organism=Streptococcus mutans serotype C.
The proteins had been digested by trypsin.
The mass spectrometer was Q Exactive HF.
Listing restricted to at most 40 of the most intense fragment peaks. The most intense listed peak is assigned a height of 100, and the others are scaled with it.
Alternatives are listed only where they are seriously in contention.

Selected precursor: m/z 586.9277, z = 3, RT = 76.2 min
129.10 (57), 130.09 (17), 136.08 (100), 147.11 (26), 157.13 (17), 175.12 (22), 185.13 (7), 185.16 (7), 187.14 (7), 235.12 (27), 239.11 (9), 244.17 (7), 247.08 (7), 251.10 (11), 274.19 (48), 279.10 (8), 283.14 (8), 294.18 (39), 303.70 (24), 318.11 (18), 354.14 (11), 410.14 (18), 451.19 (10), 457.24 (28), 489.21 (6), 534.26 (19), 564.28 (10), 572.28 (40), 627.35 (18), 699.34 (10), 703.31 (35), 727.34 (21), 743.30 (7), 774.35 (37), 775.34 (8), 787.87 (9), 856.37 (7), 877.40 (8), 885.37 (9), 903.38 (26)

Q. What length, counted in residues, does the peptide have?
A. 14 residues.

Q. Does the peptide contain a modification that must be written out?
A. None to report.

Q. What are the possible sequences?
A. LPHTDYEEAMDYFK
Conf.: very strong

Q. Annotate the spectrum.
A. 129.10: y(1)-H2O, 130.09: y(1)-NH3, 136.08: imm Y, 147.11: y(1), 235.12: internal PH, 239.11: internal HT, 247.08: internal MD, 251.10: internal DY-CO, 279.10: internal DY, 294.18: y(2), 318.11: internal AMD, 354.14: internal HTD, 410.14: internal MDY, 451.19: internal PHTD, 457.24: y(3), 564.28: b(5), 572.28: y(4), 699.34: a(6), 703.31: y(5), 727.34: b(6), 743.30: internal PHTDYE, 774.35: y(6), 856.37: b(7), 885.37: y(7)-H2O, 903.38: y(7)

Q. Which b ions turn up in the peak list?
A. b5, b6 and b7.

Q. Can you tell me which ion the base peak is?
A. That peak, m/z 136.08, is imm Y: the immonium ion of tyrosine.

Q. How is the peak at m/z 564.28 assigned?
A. m/z 564.28 is labelled b(5), which refers to the first 5 residues (LPHTD), charge 1+.